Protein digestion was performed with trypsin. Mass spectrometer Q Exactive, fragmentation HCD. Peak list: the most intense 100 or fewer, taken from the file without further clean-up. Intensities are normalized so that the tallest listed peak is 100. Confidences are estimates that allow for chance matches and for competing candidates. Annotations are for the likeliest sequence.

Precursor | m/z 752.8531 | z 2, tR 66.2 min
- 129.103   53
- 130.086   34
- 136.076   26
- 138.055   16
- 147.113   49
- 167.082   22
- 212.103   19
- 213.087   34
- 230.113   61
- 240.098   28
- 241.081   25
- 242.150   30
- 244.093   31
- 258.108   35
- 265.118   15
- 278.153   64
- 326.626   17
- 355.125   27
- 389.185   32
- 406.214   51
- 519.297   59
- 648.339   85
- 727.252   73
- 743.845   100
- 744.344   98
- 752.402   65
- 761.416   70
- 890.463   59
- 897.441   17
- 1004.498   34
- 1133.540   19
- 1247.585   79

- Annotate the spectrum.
  y1 = 147.113, y2 = 278.153, y3 = 406.214, y4 = 519.297, y5 = 648.339, y6 = 761.416, y7 = 890.463, y8 = 1004.498, y9 = 1133.540, y10 = 1247.585, b2 = 258.108, y1-H2O = 129.103, y1-NH3 = 130.086, y3-NH3 = 389.185, b2-H2O = 240.098, b2-NH3 = 241.081, b3-NH3 = 355.125, b6-NH3 = 727.252, a2 = 230.113, precursor-H2O^2+ = 743.845, LQ internal = 242.150, EN internal = 244.093, precursor-H2O^2+ M+1 = 744.344

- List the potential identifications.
  #1 QENENELELQMK	99%

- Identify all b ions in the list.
  b2.

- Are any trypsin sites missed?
  Missed sites: 0.

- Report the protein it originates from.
  WD repeat-containing protein 75 (Wdr75, Q3U821), residues 408 to 419.

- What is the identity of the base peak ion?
  mz=743.845; ion=precursor-H2O^2+; description=the whole peptide after loss of water